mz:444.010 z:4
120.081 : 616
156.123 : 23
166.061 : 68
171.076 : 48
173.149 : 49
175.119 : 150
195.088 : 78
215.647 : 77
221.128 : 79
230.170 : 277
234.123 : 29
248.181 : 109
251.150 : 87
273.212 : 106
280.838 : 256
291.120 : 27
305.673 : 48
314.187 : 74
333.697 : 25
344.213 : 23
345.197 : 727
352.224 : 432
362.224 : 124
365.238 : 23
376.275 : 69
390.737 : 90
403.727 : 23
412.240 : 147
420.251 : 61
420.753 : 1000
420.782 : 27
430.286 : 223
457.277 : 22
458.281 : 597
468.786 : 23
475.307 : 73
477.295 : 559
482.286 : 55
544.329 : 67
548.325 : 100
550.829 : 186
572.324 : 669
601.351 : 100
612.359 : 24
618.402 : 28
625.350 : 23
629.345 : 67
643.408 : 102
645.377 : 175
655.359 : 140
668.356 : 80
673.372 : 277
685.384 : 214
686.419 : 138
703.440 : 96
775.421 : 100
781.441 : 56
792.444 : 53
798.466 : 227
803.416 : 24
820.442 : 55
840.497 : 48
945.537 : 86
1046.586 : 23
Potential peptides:
#1 (+229.16)-DINTFIHGNK(+229.16)R, probability 0.99
Modified residues: a TMT 6/10/11-plex tag on the N-terminus and a TMT 6/10/11-plex tag on K10 | Monoisotopic mass: 1772.0099 Da | Cleavages seen: 8 of 10 | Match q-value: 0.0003 | Protein's organism: Homo sapiens | Precursor neutral mass: 1772.011 Da | Residues the ladder does not order: G8-K10
Annotation:
120.081 : 616 (imm. F)
156.123 : 23 (?)
166.061 : 68 (?)
171.076 : 48 (?)
173.149 : 49 (?)
175.119 : 150 (y1+)
195.088 : 78 (int(HG))
215.647 : 77 (?)
221.128 : 79 (?)
230.170 : 277 (tag ion)
234.123 : 29 (?)
248.181 : 109 (?)
251.150 : 87 (int(IH))
273.212 : 106 (?)
280.838 : 256 (y5+++)
291.120 : 27 (?)
305.673 : 48 (?)
314.187 : 74 (?)
333.697 : 25 (?)
344.213 : 23 (?)
345.197 : 727 (b1+)
352.224 : 432 (y4++)
362.224 : 124 (?)
365.238 : 23 (?)
376.275 : 69 (?)
390.737 : 90 (?)
403.727 : 23 (?)
412.240 : 147 (y5-NH3++)
420.251 : 61 (?)
420.753 : 1000 (y5++)
420.782 : 27 (?)
430.286 : 223 (a2+)
457.277 : 22 (?)
458.281 : 597 (b2+)
468.786 : 23 (y6-NH3++)
475.307 : 73 (?)
477.295 : 559 (y6++)
482.286 : 55 (?)
544.329 : 67 (a3+)
548.325 : 100 (?)
550.829 : 186 (y7++)
572.324 : 669 (b3+)
601.351 : 100 (y8++)
612.359 : 24 (?)
618.402 : 28 (?)
625.350 : 23 (?)
629.345 : 67 (?)
643.408 : 102 (?)
645.377 : 175 (a4+)
655.359 : 140 (b4-H2O+)
668.356 : 80 (?)
673.372 : 277 (b4+)
685.384 : 214 (?)
686.419 : 138 (y4-NH3+)
703.440 : 96 (y4+)
775.421 : 100 (?)
781.441 : 56 (?)
792.444 : 53 (a5+)
798.466 : 227 (?)
803.416 : 24 (b5-NH3+)
820.442 : 55 (b5+)
840.497 : 48 (y5+)
945.537 : 86 (?)
1046.586 : 23 (?)

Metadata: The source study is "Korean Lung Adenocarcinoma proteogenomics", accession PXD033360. The sample was taken from Homo sapiens. Cryo-pulverized tissue lysed in 8 M urea, reduced, alkylated, LysC/trypsin digested, TMT 10-plex labelled, high-pH reversed-phase fractionated (24 fractions), nanoLC C18 50 cm, 180 min gradient, Q Exactive DDA HCD. Conditions of this sample: material: lung tissue; clinical group: never-smoker lung adenocarcinoma without EGFR or ALK alteration; extract: tryptic peptides, high-pH reversed-phase fraction, global proteome; fraction: 20. Enzyme used for proteolysis: trypsin. Tandem mass spectra were obtained on Q Exactive by means of HCD fragmentation.